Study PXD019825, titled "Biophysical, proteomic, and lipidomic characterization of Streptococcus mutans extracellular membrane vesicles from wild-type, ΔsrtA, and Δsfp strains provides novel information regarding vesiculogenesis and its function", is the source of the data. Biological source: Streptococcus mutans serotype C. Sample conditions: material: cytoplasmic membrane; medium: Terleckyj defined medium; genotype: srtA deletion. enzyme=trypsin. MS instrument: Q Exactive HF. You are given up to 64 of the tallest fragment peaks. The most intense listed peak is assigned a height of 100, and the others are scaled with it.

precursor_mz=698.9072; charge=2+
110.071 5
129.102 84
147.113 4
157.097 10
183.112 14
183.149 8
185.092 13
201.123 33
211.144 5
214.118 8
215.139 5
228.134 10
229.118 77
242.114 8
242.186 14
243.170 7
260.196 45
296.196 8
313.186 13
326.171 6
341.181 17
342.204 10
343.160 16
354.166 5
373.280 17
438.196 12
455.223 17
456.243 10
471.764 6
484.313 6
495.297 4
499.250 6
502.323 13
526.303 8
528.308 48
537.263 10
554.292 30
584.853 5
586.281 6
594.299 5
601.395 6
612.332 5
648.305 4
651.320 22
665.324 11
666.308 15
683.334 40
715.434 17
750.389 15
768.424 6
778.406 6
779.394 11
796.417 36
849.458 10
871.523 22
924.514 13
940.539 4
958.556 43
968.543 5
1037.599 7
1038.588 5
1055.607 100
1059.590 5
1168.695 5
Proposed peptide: LDLPSGVNVEIKL
Assignment confidence: almost certain, 99%
Error: +1.8 ppm
Share of listed intensity explained: 76%
Bond coverage: 9 of 12
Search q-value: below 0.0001
Protein: Small ribosomal subunit protein uS10 (rpsJ, P48853)
Taxon: Streptococcus mutans
Stretches of unproven order: L1-D2, G6-V7, K12-L13
Fragment matches:
int GV-CO: 129.102
int GV: 157.097
int LP-CO: 183.149
int PS: 185.092
a(2): 201.123
int LP: 211.144
int VN: 214.118
b(2): 229.118
int PSG: 242.114
y(2)-H2O: 242.186
y(2)-NH3: 243.170
y(2): 260.196
int VNV: 313.186
int DLP: 326.171
int PSGV: 341.181
b(3): 342.204
int NVE: 343.160
y(3): 373.280
int PSGVN: 455.223
int NVEI: 456.243
y(4)-H2O: 484.313
y(4): 502.323
y(10) 2+: 528.308
int PSGVNV: 554.292
y(11) 2+: 584.853
y(5): 601.395
y(6): 715.434
a(8): 768.424
b(8)-H2O: 778.406
b(8)-NH3: 779.394
b(8): 796.417
y(8): 871.523
y(9)-H2O: 940.539
y(9): 958.556
y(10)-H2O: 1037.599
y(10)-NH3: 1038.588
y(10): 1055.607
y(11): 1168.695